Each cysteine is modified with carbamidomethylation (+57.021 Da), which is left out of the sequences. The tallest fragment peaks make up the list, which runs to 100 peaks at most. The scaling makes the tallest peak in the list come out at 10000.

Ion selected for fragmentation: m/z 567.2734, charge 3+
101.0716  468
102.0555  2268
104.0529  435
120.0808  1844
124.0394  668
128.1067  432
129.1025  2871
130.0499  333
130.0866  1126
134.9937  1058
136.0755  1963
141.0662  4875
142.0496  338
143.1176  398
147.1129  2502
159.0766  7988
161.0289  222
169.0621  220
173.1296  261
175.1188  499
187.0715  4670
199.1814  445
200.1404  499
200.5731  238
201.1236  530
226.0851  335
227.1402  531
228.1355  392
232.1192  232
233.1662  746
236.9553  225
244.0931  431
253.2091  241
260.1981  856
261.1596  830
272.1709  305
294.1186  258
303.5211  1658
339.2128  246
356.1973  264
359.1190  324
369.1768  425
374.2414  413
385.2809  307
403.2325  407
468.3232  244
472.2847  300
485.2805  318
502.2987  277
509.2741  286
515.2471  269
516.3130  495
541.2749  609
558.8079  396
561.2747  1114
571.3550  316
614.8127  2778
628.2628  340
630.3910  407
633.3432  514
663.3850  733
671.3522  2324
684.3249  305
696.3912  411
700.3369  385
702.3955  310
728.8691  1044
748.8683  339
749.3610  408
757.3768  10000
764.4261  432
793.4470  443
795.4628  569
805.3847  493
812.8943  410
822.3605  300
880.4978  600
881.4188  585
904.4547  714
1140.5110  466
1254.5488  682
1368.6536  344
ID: GEGDIFRYEMQNLK
Confidence: almost certain, 99%
Mods: none; Explained intensity: 65%; Order not shown by the fragments: G1-E2, R7-E9
Explained peaks:
m/z 147.1129: y(1)+
m/z 260.1981: y(2)+
m/z 374.2414: y(3)+
m/z 502.2987: y(4)+
m/z 633.3432: y(5)+
m/z 541.2749: y(8)++
m/z 614.8127: y(9)++
m/z 671.3522: y(10)++
m/z 728.8691: y(11)++
m/z 757.3768: y(12)++
m/z 187.0715: b(2)+
m/z 244.0931: b(3)+
m/z 359.1190: b(4)+
m/z 129.1025: y(1)-H2O+
m/z 130.0866: y(1)-NH3+
m/z 748.8683: y(12)-NH3++
m/z 812.8943: y(13)-H2O++
m/z 169.0621: b(2)-H2O+
m/z 226.0851: b(3)-H2O+
m/z 159.0766: a(2)+
m/z 561.2747: p-H2O+++
m/z 200.1404: int. NL-CO
m/z 228.1355: int. NL
m/z 233.1662: int. IF-CO
m/z 261.1596: int. IF
m/z 101.0716: Imm-Q
m/z 102.0555: Imm-E
m/z 104.0529: Imm-M
m/z 120.0808: Imm-F
m/z 136.0755: Imm-Y

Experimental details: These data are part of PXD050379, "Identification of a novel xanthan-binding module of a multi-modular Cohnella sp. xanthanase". Source species: Cohnella sp. Sample details: strain: 56 VKM B-36720; genome: JAZDQE000000000; material: culture supernatant (secretome); extract: in-gel tryptic digest. Digested with trypsin. Setup: Q Exactive HF, HCD.